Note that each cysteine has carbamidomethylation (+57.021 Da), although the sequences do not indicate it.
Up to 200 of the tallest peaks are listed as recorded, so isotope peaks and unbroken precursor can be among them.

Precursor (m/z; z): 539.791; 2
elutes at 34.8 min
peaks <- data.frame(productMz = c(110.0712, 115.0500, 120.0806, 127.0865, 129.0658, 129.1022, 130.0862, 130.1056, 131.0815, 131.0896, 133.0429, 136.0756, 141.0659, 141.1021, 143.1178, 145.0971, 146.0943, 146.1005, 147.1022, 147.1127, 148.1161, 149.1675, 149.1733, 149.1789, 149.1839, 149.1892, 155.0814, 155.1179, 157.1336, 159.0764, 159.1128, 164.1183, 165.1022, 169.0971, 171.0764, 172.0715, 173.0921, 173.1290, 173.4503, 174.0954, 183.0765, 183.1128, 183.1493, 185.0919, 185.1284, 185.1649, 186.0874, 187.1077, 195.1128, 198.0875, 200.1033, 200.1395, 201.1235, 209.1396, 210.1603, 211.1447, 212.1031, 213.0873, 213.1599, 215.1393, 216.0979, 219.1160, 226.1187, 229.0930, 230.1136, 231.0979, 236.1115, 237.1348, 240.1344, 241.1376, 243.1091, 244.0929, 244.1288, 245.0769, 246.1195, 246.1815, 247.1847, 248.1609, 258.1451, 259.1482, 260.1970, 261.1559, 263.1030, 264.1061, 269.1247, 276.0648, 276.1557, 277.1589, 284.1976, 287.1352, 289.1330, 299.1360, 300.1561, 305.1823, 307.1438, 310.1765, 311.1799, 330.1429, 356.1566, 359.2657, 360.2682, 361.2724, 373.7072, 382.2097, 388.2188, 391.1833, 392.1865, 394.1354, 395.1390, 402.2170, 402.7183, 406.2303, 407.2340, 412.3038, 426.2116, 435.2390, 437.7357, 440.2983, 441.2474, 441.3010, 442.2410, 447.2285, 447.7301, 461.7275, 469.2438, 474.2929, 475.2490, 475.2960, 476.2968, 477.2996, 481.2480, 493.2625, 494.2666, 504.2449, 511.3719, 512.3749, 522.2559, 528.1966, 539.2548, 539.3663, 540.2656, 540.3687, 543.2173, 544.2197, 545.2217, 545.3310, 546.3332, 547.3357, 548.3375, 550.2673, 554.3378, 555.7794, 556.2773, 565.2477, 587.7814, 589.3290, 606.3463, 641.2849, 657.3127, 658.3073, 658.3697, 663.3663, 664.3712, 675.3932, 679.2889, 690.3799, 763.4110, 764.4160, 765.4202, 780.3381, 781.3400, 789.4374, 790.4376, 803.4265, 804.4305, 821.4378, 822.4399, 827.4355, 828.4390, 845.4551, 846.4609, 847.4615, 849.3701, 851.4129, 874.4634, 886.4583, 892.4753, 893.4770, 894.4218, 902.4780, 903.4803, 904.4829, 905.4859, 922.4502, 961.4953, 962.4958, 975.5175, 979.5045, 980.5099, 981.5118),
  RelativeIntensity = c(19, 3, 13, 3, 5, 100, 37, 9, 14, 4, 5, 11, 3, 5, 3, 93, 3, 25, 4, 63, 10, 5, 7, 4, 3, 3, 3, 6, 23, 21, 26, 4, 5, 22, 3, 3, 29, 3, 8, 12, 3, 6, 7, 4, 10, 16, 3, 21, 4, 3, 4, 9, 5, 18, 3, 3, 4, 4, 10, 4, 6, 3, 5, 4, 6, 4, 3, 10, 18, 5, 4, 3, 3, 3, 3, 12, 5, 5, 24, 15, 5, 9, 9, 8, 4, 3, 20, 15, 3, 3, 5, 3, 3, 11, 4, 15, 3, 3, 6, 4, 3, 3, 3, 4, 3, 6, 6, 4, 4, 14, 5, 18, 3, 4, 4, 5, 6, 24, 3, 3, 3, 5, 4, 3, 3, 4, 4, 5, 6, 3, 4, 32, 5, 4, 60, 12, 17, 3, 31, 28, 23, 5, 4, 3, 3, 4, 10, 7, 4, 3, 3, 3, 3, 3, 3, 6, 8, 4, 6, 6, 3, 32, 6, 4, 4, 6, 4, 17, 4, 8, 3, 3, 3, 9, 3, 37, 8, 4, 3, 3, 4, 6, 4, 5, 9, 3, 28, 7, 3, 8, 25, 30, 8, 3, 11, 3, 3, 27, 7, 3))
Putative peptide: VSAGTGISTGTK - confident, 99%
Modified residues: none; Chemical formula: C44H79N13O18; Intensity explained: 37%; Bond coverage: 11 of 11; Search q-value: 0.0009; From protein: Lipoprotein (HMPREF0397_0608, D5RBM3); Protein positions: 35-46; Organism: Fusobacterium nucleatum; Observed mass: 1077.567 Da; Residues whose order the peaks leave open: none
Marked peaks: 147.11 (y1), 248.16 (y2), 305.18 (y3), 406.23 (y4), 493.26 (y5), 606.35 (y6), 663.37 (y7), 764.42 (y8), 821.44 (y9), 892.48 (y10), 979.50 (y11), 187.11 (b2), 258.15 (b3), 129.10 (y1-H2O), 130.09 (y1-NH3), 388.22 (y4-H2O), 475.25 (y5-H2O), 373.71 (y8-H2O^2), 803.43 (y9-H2O), 402.22 (y9-H2O^2), 874.46 (y10-H2O), 437.74 (y10-H2O^2), 961.50 (y11-H2O), 481.25 (y11-H2O^2), 169.10 (b2-H2O), 240.13 (b3-H2O), 159.11 (a2), 198.09 (int(SAG-H2O)), 212.10 (int(AGT-H2O)), 216.10 (int(SAG)), 230.11 (int(AGT)), 287.14 (int(AGTG)), 130.11 (y1-H2O isotope), 131.09 (y1-NH3 isotope), 148.12 (y1 isotope), 241.14 (b3-H2O isotope), 402.72 (y9-H2O^2 isotope), 407.23 (y4 isotope), 494.27 (y5 isotope), 664.37 (y7 isotope), 765.42 (y8 isotope), 804.43 (y9-H2O isotope), 822.44 (y9 isotope), 893.48 (y10 isotope), 962.50 (y11-H2O isotope), 980.51 (y11 isotope), 981.51 (y11 2nd isotope)

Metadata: This one is from Fusobacterium nucleatum subsp. nucleatum ATCC 23726. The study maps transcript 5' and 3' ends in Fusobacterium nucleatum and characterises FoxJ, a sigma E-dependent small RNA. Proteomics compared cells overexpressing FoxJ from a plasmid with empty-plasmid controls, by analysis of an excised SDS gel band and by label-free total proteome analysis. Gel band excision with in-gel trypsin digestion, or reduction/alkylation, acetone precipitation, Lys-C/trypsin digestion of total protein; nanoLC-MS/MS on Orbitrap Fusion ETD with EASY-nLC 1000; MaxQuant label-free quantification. Experimental condition: strain: ATCC 23726; material: cells; genome: NZ_CP028109.1. Proteins were digested with trypsin. Note that the data were acquired on Orbitrap Fusion with HCD fragmentation.